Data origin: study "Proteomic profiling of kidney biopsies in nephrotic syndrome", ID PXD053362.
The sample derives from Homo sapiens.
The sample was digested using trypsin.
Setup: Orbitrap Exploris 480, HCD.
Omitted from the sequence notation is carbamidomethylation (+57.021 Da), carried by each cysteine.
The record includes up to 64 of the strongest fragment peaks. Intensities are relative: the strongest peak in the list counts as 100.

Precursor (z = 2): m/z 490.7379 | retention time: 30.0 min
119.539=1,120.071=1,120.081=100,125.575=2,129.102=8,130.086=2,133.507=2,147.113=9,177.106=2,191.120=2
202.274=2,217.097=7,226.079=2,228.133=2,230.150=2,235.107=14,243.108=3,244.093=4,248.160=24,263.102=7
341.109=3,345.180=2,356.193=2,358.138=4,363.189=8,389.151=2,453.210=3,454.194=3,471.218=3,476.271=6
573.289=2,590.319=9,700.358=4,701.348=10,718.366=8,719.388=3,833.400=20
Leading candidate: FDQNLDTK
Match confidence: secure
Mods: none; Precursor error: +0.2 ppm; Bond coverage: 7 of 7; Protein match: Cathepsin L2 (CTSV, O60911); Taxon: Homo sapiens; Residues the ladder does not order: none
Peak annotations:
119.539=1 none,120.071=1 none,120.081=100 Imm-F,125.575=2 none,129.102=8 y1-H2O,130.086=2 y1-NH3,133.507=2 none,147.113=9 y1,177.106=2 none,191.120=2 none
202.274=2 none,217.097=7 none,226.079=2 none,228.133=2 int. NL,230.150=2 y2-H2O,235.107=14 a2,243.108=3 int. QN,244.093=4 int. DQ,248.160=24 y2,263.102=7 b2
341.109=3 none,345.180=2 y3-H2O,356.193=2 int. QNL,358.138=4 int. DQN,363.189=8 y3,389.151=2 none,453.210=3 none,454.194=3 none,471.218=3 int. DQNL,476.271=6 y4
573.289=2 y5-NH3,590.319=9 y5,700.358=4 y6-H2O,701.348=10 y6-NH3,718.366=8 y6,719.388=3 none,833.400=20 y7